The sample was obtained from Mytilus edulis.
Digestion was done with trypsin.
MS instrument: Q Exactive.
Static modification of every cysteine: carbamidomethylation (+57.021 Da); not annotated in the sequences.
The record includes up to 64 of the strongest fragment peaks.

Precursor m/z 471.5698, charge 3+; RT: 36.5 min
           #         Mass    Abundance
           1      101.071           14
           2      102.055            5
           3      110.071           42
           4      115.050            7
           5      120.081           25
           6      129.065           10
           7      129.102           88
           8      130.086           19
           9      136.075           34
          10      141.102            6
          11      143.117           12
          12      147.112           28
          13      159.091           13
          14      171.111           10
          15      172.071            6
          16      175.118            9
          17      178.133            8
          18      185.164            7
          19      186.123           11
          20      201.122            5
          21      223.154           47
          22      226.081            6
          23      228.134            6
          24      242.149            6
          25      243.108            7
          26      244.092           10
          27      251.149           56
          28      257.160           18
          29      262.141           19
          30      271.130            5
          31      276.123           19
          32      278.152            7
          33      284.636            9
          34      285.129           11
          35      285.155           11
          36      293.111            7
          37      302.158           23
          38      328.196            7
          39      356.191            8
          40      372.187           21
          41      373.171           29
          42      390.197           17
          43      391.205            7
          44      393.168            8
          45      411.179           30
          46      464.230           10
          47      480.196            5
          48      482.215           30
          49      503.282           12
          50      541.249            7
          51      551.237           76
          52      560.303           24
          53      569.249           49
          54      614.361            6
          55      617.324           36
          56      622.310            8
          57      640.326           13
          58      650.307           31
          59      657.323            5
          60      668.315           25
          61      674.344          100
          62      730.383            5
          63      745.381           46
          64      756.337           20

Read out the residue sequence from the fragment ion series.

The precursor ion at m/z 471.5698 carries charge 3+, so its neutral mass is 1411.688 Da.

y series, read from the C-terminus, starting from water plus a proton (19.018):
y1 147.112: +128.094 = K
y2 262.141: +115.029 = D
y3 390.197: +128.056 = Q
y4 503.282: +113.085 = L/I
y5 560.303: +57.021 = G
y6 617.324: +57.021 = G
y7 674.344: +57.020 = G
y8 745.381: +71.037 = A
What remains between the final y ion and the whole peptide (MH+)? 667.31 = a gap that this step does not resolve

b ladder as read from the N-terminus, with a proton (1.007) as the base:
b2 251.149: +250.142 = a gap consistent with H + L/I
b3 411.179: +160.030 = C(+57.02)
b4 482.215: +71.036 = A
b5 569.249: +87.034 = S
b6 668.315: +99.066 = V

These singly charged ions give only part of the sequence: [gap 250.142]CASVAGGGLQDK. L stands for leucine or isoleucine, which have the same mass.

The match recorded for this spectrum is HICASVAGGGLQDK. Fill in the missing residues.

- HI: calculated 250.143, observed 250.142
Total: 1411.688 Da calculated, 1411.688 Da from the precursor.

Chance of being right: 0.99
Assignments: 101.071 is Q immonium, 110.071 is H immonium, 115.050 is internal GG, 129.065 is internal AG, 129.102 is y1-H2O, 130.086 is y1-NH3, 143.117 is internal VA-CO, 147.112 is y1, 171.111 is internal VA, 172.071 is internal GGG, 223.154 is a2, 228.134 is internal VAG, 242.149 is internal LQ, 243.108 is internal AGGG, 244.092 is internal QD, 251.149 is b2, 262.141 is y2, 276.123 is b5-H2O++, 285.129 is b5++, 285.155 is internal VAGG, 356.191 is internal GGLQ, 372.187 is y3-H2O, 373.171 is y3-NH3, 390.197 is y3, 393.168 is b3-H2O, 411.179 is b3, 482.215 is b4, 503.282 is y4, 541.249 is a5, 551.237 is b5-H2O, 560.303 is y5, 569.249 is b5, 617.324 is y6, 640.326 is a6, 650.307 is b6-H2O, 657.323 is y7-NH3, 668.315 is b6, 674.344 is y7, 745.381 is y8